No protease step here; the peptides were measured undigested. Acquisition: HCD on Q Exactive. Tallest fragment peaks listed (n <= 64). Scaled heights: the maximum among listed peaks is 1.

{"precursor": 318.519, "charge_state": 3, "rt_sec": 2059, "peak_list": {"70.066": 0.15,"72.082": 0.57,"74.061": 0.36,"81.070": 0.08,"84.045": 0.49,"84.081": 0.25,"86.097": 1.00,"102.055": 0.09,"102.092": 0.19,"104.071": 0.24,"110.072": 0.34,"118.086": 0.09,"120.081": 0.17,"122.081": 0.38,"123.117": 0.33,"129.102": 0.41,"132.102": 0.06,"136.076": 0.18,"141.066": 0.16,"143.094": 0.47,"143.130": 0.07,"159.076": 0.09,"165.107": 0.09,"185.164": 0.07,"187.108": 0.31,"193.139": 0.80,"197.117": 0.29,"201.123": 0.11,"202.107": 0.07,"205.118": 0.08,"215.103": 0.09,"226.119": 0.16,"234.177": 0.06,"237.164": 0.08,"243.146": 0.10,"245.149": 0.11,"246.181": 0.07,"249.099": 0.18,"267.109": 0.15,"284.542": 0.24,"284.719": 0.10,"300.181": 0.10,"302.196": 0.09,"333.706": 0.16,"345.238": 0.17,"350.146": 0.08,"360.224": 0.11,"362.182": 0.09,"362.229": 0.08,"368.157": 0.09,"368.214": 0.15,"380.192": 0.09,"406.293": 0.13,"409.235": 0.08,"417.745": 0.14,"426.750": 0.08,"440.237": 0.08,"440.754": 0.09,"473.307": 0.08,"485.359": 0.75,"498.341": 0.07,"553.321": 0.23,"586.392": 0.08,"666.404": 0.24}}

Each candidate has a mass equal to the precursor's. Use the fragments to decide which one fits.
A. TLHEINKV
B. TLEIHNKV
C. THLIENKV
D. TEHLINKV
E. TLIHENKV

D fits best. Count of matched b and y ions: 5 for A, 4 for B, 4 for C, 8 for D and 4 for E.

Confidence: 99%
Peaks accounted for: 118.086 y1 | 246.181 y2 | 360.224 y3 | 473.307 y4 | 586.392 y5 | 362.229 y6++ | 426.750 y7++ | 368.157 b3 | 417.745 y7-H2O++ | 350.146 b3-H2O | 74.061 a1 | 362.182 int. EHL-H2O | 380.192 int. EHL | 72.082 imm. V | 84.045 imm. E-H2O | 84.081 imm. K-NH3 | 86.097 imm. L/I | 102.055 imm. E | 110.072 imm. H